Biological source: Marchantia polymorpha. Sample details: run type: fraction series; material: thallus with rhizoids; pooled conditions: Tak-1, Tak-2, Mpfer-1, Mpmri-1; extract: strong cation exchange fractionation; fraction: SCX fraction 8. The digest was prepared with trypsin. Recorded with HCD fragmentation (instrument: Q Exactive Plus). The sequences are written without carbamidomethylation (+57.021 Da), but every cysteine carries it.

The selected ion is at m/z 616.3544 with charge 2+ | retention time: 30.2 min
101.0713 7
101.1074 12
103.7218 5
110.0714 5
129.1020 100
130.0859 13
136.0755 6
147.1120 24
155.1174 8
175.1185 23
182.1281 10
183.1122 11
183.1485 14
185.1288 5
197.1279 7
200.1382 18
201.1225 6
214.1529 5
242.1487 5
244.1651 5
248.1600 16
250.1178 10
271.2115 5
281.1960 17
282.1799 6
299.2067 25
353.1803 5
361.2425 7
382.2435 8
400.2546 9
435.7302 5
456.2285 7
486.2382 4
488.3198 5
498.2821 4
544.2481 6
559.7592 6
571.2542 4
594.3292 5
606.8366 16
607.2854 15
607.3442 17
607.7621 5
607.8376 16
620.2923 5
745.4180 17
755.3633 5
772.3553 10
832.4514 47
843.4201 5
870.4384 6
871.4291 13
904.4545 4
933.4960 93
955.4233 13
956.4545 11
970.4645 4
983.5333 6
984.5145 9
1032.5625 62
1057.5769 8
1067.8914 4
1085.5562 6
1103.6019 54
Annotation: 175.1185: y1+ | 488.3198: y4+ | 745.4180: y7+ | 832.4514: y8+ | 933.4960: y9+ | 1032.5625: y10+ | 1103.6019: y11+ | 200.1382: b2+ | 299.2067: b3+ | 400.2546: b4+ | 1057.5769: b11+ | 182.1281: b2-H2O+ | 183.1122: b2-NH3+ | 281.1960: b3-H2O+ | 282.1799: b3-NH3+ | 382.2435: b4-H2O+ | 101.1074: a1+ | 271.2115: a3+ | 607.3442: precursor-H2O++ | 607.8376: precursor-NH3++ | 201.1225: internal VT
Ranked matches:
1) KAVTSEGATLVR: 0.99
Chemical formula: C52H94N16O18
Precursor mass error: +0.8 ppm
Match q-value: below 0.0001
Order taken from the database: E6-A8, T9-V11